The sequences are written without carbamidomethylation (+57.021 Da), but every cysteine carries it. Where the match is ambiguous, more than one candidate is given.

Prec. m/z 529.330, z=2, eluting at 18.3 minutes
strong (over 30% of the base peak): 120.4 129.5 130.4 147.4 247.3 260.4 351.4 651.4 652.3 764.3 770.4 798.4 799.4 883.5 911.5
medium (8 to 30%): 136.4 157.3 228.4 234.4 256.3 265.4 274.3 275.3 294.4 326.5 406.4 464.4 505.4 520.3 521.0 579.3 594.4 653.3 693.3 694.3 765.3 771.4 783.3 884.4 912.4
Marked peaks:
798.4  b7
147.4  y1
911.5  b8
651.4  b6
120.4  immonium F
799.4  b7 isotope
260.4  y2
912.4  b8 isotope
464.4  y4
594.4  b5
326.5  b6++
520.3  precursor-H2O++
Likeliest peptide: RPQIVGFLK 99%
Mods: none
Formula: C50H84N14O11
Calculated monoisotopic mass: 1056.6444 Da
Bonds covered: 4 of 8
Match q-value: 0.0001
Taxon: Drosophila melanogaster
Measured neutral mass: 1056.645 Da

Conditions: Species listed for the study: Drosophila melanogaster and Homo sapiens. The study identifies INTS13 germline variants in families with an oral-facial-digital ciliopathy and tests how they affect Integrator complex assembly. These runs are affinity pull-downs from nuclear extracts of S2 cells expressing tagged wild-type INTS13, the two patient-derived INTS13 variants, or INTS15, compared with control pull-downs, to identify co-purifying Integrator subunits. Sample details: strain: S2. Digestion was done with trypsin. Recorded on Orbitrap Fusion. Expect fragment mass errors of up to 0.5 m/z.